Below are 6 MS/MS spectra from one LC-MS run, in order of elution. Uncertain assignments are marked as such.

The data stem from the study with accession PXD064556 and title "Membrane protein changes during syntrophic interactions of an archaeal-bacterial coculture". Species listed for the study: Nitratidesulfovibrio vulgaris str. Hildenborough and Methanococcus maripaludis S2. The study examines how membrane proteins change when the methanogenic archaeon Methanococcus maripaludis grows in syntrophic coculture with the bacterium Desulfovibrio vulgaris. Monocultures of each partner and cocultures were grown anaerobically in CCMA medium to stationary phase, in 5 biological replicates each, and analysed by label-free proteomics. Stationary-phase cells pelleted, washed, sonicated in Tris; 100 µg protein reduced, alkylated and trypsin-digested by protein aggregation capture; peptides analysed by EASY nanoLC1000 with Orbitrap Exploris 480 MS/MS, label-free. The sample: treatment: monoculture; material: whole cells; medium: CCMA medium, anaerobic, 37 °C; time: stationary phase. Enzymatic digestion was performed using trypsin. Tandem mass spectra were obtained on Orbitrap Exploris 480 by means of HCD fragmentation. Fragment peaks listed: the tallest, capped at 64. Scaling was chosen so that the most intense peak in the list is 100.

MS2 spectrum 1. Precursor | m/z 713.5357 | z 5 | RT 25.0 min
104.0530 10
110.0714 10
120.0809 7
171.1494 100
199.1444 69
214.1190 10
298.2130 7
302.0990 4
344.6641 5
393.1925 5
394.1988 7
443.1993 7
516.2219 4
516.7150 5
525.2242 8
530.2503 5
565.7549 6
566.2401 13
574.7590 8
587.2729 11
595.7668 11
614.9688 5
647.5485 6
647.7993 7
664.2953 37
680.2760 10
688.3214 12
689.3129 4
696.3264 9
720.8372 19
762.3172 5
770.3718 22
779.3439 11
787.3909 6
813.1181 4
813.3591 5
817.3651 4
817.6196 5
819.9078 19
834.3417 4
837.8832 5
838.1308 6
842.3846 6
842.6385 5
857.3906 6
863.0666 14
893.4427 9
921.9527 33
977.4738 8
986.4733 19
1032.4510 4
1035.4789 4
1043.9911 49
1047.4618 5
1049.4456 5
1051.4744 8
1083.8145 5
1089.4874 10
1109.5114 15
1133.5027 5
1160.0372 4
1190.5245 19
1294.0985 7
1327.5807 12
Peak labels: y3 393.1925, y4 530.2503, y5 587.2729, y6 688.3214, y6(2+) 344.6641, y7 787.3909, y7(2+) 394.1988, y11 1133.5027, y12 1190.5245, y12(2+) 595.7668, y13 1327.5807, y13(2+) 664.2953, y13(3+) 443.1993, y14(2+) 720.8372, y15(2+) 770.3718, y16(2+) 819.9078, y17(2+) 893.4427, y18(2+) 921.9527, y18(3+) 614.9688, y19(2+) 986.4733, y20(2+) 1043.9911, y20(3+) 696.3264, y21(2+) 1109.5114, y22(2+) 1160.0372, y25(2+) 1294.0985, y25(3+) 863.0666, y31(3+) 1051.4744, y32(3+) 1089.4874, b2 199.1444, b3 298.2130, b10 977.4738, y20-17(2+) 1035.4789, a2 171.1494, int VN 214.1190, int DEG 302.0990, immonium M 104.0530, immonium H 110.0714, immonium F 120.0809
Peptide: VVVNGNADHAPGNTMDEGFVVIHGSSGDVTGHSMR [confident, 99%]

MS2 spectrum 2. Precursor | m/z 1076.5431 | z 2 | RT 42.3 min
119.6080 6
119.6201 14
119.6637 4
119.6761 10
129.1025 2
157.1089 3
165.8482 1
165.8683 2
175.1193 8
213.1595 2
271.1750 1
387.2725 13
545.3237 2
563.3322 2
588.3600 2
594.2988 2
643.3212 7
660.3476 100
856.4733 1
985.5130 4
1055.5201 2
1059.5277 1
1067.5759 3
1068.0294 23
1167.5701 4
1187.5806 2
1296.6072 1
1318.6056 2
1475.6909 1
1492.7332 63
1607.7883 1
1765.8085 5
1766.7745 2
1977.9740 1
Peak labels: y1 175.1193, y3 387.2725, y10 1167.5701, y11 1296.6072, y13 1492.7332, b4 545.3237, b5 660.3476, b7 856.4733, b8 985.5130, b10 1187.5806, b10(2+) 594.2988, b15 1765.8085, b17 1977.9740, y1-18 157.1089, y2-17 271.1750, b5-17 643.3212, prec-17(2+) 1068.0294, int VI 213.1595
Peptide: RQFLDPVEMAMFNADVIR [probable, 90%]

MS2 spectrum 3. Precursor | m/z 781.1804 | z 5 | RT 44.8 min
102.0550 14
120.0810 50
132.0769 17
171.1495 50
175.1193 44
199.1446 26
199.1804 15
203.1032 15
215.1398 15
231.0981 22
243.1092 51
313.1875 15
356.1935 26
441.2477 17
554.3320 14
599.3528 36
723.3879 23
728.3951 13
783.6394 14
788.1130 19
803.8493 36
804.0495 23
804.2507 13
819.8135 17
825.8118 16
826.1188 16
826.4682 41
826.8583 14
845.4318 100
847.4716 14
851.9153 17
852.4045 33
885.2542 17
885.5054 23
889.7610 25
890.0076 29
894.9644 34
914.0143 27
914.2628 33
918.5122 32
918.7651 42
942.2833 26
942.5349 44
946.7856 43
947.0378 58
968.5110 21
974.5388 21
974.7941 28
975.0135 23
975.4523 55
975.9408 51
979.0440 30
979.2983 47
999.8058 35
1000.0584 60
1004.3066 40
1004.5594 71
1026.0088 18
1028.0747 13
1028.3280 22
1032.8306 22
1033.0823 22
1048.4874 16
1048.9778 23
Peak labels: y6 599.3528, y7 728.3951, y13(2+) 723.3879, y15(2+) 845.4318, y16(2+) 894.9644, y18(2+) 1026.0088, y7-17(2+) 356.1935, b15-18(2+) 851.9153, b15-17(2+) 852.4045, b18-18(2+) 1048.4874, b18-17(2+) 1048.9778, int NGA 243.1092, immonium E 102.0550, immonium F 120.0810
Peptide: QPGEDYKTVHPPLEEMDFVEDYARDLVEPLNGAK [possible, 60%]; or none of these [possible, 40%]

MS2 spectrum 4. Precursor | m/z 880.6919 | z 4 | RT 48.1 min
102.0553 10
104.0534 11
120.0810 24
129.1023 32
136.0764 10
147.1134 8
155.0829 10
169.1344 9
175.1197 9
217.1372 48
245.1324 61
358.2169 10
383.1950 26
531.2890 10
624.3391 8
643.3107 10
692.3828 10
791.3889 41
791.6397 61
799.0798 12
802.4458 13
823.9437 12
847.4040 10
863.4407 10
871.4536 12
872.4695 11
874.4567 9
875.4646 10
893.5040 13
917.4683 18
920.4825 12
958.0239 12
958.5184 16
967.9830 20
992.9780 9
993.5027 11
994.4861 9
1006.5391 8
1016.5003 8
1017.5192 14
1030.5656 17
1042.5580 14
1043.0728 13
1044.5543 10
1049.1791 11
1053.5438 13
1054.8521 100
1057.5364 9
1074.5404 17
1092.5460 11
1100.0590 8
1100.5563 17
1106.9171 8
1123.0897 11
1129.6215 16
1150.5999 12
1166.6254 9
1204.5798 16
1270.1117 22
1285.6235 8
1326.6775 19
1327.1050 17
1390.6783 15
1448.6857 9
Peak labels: y1 175.1197, y6 692.3828, y9 993.5027, y17(2+) 967.9830, y18(2+) 1017.5192, y19(2+) 1074.5404, y21(2+) 1204.5798, y22(2+) 1270.1117, y25(2+) 1390.6783, y29(3+) 1054.8521, y29(4+) 791.3889, y30(3+) 1092.5460, b2 245.1324, b3 358.2169, y8-18 874.4567, a2 217.1372, int PGLD 383.1950, immonium E 102.0553, immonium M 104.0534, immonium F 120.0810, y29(4+) M+1 791.6397, y8-18 M+1 875.4646
Peptide: MLIPGLDGAIMEMNVGEERELDLTAENAFGKR [probable, 90%]
Likely co-fragmented peptide: EMKDLTNPNEIILVIDGTLGQQAK/3 at m/z 880.81, with y1 147.1134, y5 531.2890, y8 802.4458, y9 917.4683, y11 1129.6215

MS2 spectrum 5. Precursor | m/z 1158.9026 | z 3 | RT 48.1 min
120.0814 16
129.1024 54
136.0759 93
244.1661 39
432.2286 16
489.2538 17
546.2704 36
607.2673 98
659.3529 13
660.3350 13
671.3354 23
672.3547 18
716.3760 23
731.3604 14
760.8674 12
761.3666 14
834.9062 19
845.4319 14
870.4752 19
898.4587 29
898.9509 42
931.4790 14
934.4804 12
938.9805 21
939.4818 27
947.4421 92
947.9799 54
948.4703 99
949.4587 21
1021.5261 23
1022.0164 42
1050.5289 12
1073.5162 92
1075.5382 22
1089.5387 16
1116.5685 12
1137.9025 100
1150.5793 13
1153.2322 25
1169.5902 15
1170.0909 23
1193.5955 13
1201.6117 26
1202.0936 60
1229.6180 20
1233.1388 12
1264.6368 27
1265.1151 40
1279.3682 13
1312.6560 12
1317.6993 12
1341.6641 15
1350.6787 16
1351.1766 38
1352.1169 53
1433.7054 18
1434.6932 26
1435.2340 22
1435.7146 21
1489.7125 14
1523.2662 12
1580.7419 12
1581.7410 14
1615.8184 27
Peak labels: y4 432.2286, y5 489.2538, y6 546.2704, y7 659.3529, y8 716.3760, y9 845.4319, y11 1073.5162, y13 1229.6180, y16 1580.7419, y24(2+) 1264.6368, y27(2+) 1434.6932, b5 607.2673, b8 947.4421, b13(2+) 760.8674, b15(2+) 898.4587, b16(2+) 947.9799, b17(2+) 1021.5261, y1-18 129.1024, b16-18(2+) 938.9805, b16-17(2+) 939.4818, prec-17(3+) 1153.2322, immonium F 120.0814, b13(2+) M+1 761.3666, y16 M+1 1581.7410
Peptide: MFGRDPKDPFSEIFKVFGM(+15.99)GVPMEGLGGPMGK [probable, 90%]

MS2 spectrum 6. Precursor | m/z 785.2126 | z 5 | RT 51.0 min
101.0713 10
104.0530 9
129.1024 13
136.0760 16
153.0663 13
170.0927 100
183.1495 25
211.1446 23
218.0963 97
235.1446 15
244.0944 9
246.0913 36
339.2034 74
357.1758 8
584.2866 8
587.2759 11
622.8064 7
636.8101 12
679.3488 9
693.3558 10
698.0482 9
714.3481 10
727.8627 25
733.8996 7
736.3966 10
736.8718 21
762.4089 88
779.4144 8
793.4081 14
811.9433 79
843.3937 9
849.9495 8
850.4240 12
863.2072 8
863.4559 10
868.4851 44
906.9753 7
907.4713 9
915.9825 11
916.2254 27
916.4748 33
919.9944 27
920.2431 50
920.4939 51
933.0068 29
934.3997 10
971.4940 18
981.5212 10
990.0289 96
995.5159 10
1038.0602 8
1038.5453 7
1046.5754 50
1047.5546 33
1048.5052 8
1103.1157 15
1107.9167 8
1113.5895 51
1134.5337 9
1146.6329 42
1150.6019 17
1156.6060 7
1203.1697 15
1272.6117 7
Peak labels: y12(2+) 733.8996, y13(2+) 762.4089, y14(2+) 811.9433, y15(2+) 868.4851, y16(2+) 933.0068, y17(2+) 990.0289, y18(2+) 1046.5754, y18(3+) 698.0482, y19(2+) 1103.1157, y20(2+) 1146.6329, y21(2+) 1203.1697, y29(3+) 1113.5895, b2 246.0913, b5 584.2866, y1-18 129.1024, y17-17(2+) 981.5212, y18-17(2+) 1038.0602, a2 218.0963, int PL-28 183.1495, int PL 211.1446, int NE 244.0944, int PLQ 339.2034, int LNE 357.1758, int PLQPDY 714.3481, immonium Q 101.0713, immonium M 104.0530, immonium Y 136.0760
Peptide: NMPLQPDYEKSDVISILNELVGEYDRSKIESLVK [probable, 90%]